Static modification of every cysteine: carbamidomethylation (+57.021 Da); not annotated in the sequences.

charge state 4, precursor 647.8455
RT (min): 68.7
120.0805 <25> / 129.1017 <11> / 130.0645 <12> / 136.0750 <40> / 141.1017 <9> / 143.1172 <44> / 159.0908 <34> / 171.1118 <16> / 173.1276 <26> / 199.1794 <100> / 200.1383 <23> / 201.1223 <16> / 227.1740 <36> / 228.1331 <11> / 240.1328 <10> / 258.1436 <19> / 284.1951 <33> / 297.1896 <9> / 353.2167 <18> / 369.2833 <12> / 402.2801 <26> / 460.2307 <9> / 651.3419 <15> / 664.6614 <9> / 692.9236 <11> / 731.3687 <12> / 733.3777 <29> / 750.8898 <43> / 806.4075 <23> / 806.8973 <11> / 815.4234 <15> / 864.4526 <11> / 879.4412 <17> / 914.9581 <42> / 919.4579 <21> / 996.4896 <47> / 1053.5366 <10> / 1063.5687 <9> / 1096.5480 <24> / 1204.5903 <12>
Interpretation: LLGISLYAEQPAKGEVWSEDVRK (0.99)
Molecular formula: C117H186N30O36 | Monoisotopic mass: 2587.3646 Da | Explained intensity: 81% | Backbone bonds with an ion: 11 of 22 | Precursor neutral mass: 2587.353 Da
Interpreted peaks: 402.2801 -> y3+ | 733.3777 -> y6+ | 919.4579 -> y7+ | 460.2307 -> y7++ | 1204.5903 -> y10+ | 750.8898 -> y13++ | 879.4412 -> y15++ | 914.9581 -> y16++ | 996.4896 -> y17++ | 664.6614 -> y17+++ | 1096.5480 -> y19++ | 731.3687 -> y19+++ | 227.1740 -> b2+ | 284.1951 -> b3+ | 129.1017 -> y1-H2O+ | 806.4075 -> y14-NH3++ | 199.1794 -> a2+ | 143.1172 -> int(LG-CO) | 171.1118 -> int(LG) | 173.1276 -> int(IS-CO) | 200.1383 -> int(AK) | 201.1223 -> int(IS) | 240.1328 -> int(GIS-H2O) | 258.1436 -> int(GIS) | 297.1896 -> int(PAK) | 136.0750 -> imm(Y) | 159.0908 -> imm(W)

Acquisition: The sample under study is from Homo sapiens. Conditions of this sample: extract: whole proteome; method: triplex SILAC (light/medium/heavy), basic reversed-phase fractionation, Q Exactive; silac mix: light lenalidomide 1 uM, medium lenalidomide 10 uM, heavy DMSO; fraction: 21. The digesting enzyme was trypsin. Fragmented using HCD.